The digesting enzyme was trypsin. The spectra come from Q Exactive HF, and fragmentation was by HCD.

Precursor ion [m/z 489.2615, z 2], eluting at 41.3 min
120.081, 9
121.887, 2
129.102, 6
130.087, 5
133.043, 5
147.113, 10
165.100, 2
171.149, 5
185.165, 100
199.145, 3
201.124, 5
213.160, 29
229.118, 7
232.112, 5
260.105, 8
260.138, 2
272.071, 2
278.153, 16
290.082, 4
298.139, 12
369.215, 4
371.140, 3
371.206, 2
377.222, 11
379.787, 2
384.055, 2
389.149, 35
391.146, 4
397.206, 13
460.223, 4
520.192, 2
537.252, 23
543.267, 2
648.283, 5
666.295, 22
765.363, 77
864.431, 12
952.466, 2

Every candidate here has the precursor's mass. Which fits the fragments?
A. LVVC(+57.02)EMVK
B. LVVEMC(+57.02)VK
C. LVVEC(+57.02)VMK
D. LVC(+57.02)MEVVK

C = LVVEC(+57.02)VMK.

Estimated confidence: 99%
Fragment annotation:
129.102,y1-H2O
130.087,y1-NH3
133.043,C(cam) immonium
147.113,y1
171.149,int(VV-CO)
185.165,a2
199.145,int(VV)
201.124,int(VE-CO)
213.160,b2
229.118,int(VE)
232.112,int(C(+57.02)V-CO)
260.105,int(C(+57.02)V)
272.071,int(EC(+57.02)-H2O)
278.153,y2
290.082,int(EC(+57.02))
371.140,int(VEC(+57.02)-H2O)
377.222,y3
389.149,int(VEC(+57.02))
391.146,int(C(+57.02)VM)
520.192,int(EC(+57.02)VM)
537.252,y4
648.283,y5-H2O
666.295,y5
765.363,y6
864.431,y7